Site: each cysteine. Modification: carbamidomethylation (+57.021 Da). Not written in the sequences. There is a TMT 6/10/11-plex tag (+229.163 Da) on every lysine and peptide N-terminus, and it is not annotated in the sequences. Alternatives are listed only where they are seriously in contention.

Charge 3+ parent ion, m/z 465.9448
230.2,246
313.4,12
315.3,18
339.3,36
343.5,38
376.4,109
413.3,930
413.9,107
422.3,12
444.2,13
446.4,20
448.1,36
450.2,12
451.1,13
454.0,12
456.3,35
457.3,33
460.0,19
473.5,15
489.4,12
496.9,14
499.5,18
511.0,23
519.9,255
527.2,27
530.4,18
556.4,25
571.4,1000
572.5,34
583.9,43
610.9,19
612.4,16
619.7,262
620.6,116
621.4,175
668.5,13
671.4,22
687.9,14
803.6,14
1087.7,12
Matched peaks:
y(1)	376.4
y(6)²⁺	413.3
b(1)	343.5
b(2)	456.3
b(3)	571.4
b(8)²⁺	511.0
b(3) 13C	572.5
Best candidate: IIDGLAGEK, carrying a sodium ion in place of a proton (+21.982 Da) at an undetermined site
How sure: favoured
Measured neutral mass: 1394.813 Da

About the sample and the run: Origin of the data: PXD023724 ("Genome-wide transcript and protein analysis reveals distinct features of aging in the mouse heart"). The sample is from Mus musculus. Cross-sectional aging study of hearts from genetically diverse Diversity Outbred mice at 6, 12 and 18 months of age, combining transcriptome and TMT proteome data to find age-related changes and genetic loci modulating them. Ten mice of mixed age and sex were labelled per TMT 10-plex batch, and each batch was fractionated. Conditions of this sample: strain: Diversity Outbred; material: heart; mixed in run: 10 mice of ages 6, 12 and 18 months, both sexes. Protease: trypsin. Instrument: Orbitrap Fusion (fragmentation by CID). Fragment masses are of low resolution, good to about 0.5 m/z.